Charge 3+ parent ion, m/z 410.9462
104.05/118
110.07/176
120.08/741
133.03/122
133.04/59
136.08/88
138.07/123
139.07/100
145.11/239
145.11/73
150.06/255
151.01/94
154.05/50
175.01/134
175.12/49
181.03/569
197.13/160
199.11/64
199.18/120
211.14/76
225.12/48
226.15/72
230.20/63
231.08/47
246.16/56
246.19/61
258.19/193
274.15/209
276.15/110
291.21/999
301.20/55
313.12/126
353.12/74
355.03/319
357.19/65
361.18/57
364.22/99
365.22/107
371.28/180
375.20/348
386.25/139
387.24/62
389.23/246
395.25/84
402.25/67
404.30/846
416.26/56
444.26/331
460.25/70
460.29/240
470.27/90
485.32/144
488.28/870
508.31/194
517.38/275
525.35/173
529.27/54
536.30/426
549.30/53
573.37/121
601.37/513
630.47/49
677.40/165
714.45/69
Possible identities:
#1 (+144.10)-ETLLLLLK(+144.10) [95%]
PTMs: an iTRAQ 4-plex tag on the N-terminus and an iTRAQ 4-plex tag on K8
Calculated monoisotopic mass: 1229.8202 Da
Error: -2.8 ppm
Intensity explained: 41%
Backbone bonds with an ion: 7 of 7
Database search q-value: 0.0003
Peak assignments: y1 (291.21) | y2 (404.30) | y3 (517.38) | y4 (630.47) | b1 (274.15) | b2 (375.20) | b3 (488.28) | b4 (601.37) | b5 (714.45) | b2-H2O (357.19) | b3-H2O (470.27) | a1 (246.16) | a3 (460.29) | a4 (573.37) | whole tag (145.11)

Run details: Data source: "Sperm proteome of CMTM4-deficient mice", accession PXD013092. Material from Mus musculus was analysed. Experimental condition: material: sperm; itraq mix: Cmtm4 knockout and wild type. Peptides were generated by digestion with trypsin. The mass spectrometer was Q Exactive.